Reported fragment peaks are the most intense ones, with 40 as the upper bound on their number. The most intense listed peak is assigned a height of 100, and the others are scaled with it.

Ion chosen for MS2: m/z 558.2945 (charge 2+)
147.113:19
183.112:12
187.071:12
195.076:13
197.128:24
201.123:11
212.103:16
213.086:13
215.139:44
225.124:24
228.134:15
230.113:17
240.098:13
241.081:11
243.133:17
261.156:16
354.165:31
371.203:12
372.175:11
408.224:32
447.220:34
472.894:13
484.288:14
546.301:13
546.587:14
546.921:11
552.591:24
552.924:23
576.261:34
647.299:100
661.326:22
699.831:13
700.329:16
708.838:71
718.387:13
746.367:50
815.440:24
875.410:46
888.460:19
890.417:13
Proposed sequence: LNNLDSQGVR
Match probability: 90%
Competing matches: n/a
Modifications: none; Molecular formula: C45H78N16O17; Theoretical neutral mass: 1114.5731 Da; Explained intensity: 7%; Backbone bonds with an ion: 3 of 9; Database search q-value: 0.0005; Protein match: TRAF-type zinc finger domain-containing protein 1 (TRAFD1, Q58D05)
Interpreted peaks: 228.134 (b2), 546.301 (y5), 661.326 (y6), 888.460 (y8)
Probably mixed in: ELEVAEGEGGK, 2+, precursor 559.27. Ions: 147.113 (y1), 243.133 (b2), 261.156 (y3), 372.175 (b3), 447.220 (y5), 576.261 (y6), 647.299 (y7), 746.367 (y8), 875.410 (y9)

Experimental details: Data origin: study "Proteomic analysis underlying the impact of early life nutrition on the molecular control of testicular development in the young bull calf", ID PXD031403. The sample comes from Bos taurus. The sample: material: testes parenchyma. Digest: trypsin. Instrument: Q Exactive; fragmentation: HCD.